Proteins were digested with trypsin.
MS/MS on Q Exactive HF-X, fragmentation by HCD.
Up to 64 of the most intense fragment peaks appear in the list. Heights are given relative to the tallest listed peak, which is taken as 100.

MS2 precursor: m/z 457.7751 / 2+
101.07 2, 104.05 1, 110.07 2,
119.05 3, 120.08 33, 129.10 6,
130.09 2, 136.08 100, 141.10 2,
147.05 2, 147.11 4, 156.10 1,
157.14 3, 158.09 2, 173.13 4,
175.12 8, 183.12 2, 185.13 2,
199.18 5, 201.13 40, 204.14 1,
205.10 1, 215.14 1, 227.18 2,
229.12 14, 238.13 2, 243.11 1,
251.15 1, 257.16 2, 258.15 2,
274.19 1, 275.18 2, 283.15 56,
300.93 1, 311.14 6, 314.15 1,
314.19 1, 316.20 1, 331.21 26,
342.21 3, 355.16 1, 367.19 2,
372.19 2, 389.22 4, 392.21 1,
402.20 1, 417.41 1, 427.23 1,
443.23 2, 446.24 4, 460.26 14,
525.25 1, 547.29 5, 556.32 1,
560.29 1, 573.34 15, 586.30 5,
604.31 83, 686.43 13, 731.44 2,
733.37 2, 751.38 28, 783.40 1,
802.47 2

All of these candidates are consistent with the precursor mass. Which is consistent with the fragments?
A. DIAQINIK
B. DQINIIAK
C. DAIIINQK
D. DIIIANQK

D. The b and y ion matches total 3 for A, 1 for B, 3 for C and 8 for D.

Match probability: 0.99
Peak assignments: 101.07: imm Q, 129.10: y1-H2O, 130.09: y1-NH3, 147.11: y1, 201.13: a2, 229.12: b2, 257.16: y2-H2O, 258.15: y2-NH3, 275.18: y2, 314.15: int ANQ, 342.21: b3, 372.19: y3-NH3, 389.22: y3, 427.23: int IANQ, 443.23: y4-NH3, 460.26: y4, 556.32: y5-NH3, 573.34: y5, 686.43: y6